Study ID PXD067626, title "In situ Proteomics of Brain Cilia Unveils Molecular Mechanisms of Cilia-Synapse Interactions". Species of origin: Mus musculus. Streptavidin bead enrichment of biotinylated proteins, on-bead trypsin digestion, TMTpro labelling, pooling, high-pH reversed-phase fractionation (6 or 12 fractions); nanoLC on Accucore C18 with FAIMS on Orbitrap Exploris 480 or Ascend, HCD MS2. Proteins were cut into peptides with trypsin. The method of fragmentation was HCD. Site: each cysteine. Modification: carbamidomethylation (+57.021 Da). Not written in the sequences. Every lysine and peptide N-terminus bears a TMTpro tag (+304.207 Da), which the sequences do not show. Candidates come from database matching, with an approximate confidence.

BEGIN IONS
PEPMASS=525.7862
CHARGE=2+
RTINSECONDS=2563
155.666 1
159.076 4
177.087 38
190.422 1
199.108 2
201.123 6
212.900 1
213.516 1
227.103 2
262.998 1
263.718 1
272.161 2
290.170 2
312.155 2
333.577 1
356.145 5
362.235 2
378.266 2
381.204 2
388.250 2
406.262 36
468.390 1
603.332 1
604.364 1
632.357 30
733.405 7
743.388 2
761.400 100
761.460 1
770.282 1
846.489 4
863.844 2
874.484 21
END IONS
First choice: TPEELSA
Reliability: 95%
PTMs: only the fixed ones; Calculated monoisotopic mass: 1049.5565 Da; Precursor mass error: +1.2 ppm; Intensity explained: 92%; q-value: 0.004; Protein: Annexin A5 (Anxa5, P48036); Precursor neutral mass: 1049.558 Da
Peak assignments:
ion	m/z
y2	177.087
y3	290.170
b1	406.262
b3	632.357
b4	761.400
b5	874.484
y2-H2O	159.076
y3-H2O	272.161
b4-H2O	743.388
a1	378.266
a3	604.364
a4	733.405
a5	846.489
internal PE-CO	199.108
internal LS	201.123
internal PE	227.103
internal PEE	356.145